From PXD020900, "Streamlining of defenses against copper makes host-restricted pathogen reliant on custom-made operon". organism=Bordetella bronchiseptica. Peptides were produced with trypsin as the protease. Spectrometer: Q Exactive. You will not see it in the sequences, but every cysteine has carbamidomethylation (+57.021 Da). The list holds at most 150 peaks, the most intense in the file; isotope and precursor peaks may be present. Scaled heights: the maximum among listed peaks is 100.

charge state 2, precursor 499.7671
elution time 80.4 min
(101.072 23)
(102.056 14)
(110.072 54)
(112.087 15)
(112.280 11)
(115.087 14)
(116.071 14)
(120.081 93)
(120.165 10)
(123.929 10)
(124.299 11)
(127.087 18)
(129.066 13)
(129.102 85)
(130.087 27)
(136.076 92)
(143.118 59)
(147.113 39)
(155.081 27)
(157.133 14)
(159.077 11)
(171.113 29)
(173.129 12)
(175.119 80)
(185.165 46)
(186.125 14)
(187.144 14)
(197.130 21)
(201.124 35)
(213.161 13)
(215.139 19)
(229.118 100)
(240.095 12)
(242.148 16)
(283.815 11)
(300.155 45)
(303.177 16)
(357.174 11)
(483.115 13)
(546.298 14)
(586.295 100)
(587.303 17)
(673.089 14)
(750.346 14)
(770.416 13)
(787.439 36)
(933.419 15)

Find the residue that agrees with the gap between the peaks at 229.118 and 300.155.
For a gap of 71.037, the match is alanine (A), with residue mass 71.037.

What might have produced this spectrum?
1. LDALPGEQR (0.99)

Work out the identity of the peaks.
b2 at 229.118, y5 at 586.295, y1 at 175.119, b3 at 300.155, a2 at 201.124, Q immonium at 101.072, y5 M+1 at 587.303, y2 at 303.177, R-17 immonium at 112.087, E immonium at 102.056, y7 at 770.416

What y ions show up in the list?
y1, y2, y5 and y7.

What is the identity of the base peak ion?
m/z 229.118 is due to b2, that is, the first 2 residues (LD), charge 1+.

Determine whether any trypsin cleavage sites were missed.
Count: 0.

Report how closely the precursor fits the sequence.
The calculated value is m/z 499.7669, and the resulting error is +0.4 ppm.